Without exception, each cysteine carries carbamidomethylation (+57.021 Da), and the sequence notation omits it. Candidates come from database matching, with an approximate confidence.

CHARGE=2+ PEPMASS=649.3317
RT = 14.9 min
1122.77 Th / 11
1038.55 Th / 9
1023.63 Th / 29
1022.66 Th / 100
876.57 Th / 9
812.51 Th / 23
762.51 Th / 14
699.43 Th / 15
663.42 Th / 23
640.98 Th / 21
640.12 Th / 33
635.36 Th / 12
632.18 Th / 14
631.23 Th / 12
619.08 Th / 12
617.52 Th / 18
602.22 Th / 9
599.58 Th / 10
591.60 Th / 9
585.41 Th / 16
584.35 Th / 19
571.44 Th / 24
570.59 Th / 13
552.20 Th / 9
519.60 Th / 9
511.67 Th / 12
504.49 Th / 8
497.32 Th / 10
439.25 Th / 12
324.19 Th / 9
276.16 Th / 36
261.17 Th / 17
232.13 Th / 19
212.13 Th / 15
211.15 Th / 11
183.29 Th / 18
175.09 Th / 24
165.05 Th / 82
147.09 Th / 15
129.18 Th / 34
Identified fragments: 129.18 (y1-H2O); 147.09 (y1); 261.17 (y2); 276.16 (b2); 497.32 (y4); 584.35 (y5); 640.12 (precursor-H2O++); 699.43 (y6); 812.51 (y7); 1022.66 (y9); 1023.63 (y9 M+1)
Interpretation: M(+15.99)QPIIDSHVNK (confidence 99%)
Modified residues: oxidation on M1 | Monoisotopic mass: 1296.6496 Da | Error: -0.6 ppm | Bonds covered: 7 of 10 | Protein: Small ribosomal subunit protein bS20 (rpsT, P57251) | Order not shown by the fragments: M1-Q2, P3-I4, H8-V9

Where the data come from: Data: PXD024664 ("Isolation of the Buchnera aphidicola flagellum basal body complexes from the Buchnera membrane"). Species: Buchnera aphidicola str. APS (Acyrthosiphon pisum). Recorded for this sample: strain: APS (symbiont of Acyrthosiphon pisum); material: Buchnera cells isolated from pea aphids; host: Acyrthosiphon pisum line LSR1, 4th instar. Digestion of the proteins employed trypsin. These spectra were measured on Orbitrap Fusion. Fragments were measured at unit resolution, so match them within 0.5 m/z.